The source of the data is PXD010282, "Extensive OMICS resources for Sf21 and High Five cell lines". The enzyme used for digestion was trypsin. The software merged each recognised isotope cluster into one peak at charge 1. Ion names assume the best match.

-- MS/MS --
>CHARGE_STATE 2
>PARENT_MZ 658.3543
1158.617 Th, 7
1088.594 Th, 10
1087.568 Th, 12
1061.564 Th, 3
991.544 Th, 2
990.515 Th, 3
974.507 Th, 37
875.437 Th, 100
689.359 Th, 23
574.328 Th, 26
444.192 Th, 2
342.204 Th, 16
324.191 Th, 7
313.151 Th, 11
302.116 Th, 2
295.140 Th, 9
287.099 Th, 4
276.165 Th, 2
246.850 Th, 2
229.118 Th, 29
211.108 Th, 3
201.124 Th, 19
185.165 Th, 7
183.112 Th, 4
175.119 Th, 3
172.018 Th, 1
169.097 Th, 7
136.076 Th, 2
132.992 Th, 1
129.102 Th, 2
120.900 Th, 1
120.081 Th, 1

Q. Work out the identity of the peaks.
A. {"175.119": "y1", "201.124": "a2", "211.108": "b2-18", "229.118": "b2", "276.165": "y2", "302.116": "internal-WD", "324.191": "b3-18", "342.204": "b3", "574.328": "y5", "689.359": "y6", "875.437": "y7", "974.507": "y8"}

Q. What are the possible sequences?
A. EVLVWDGQITR (0.99)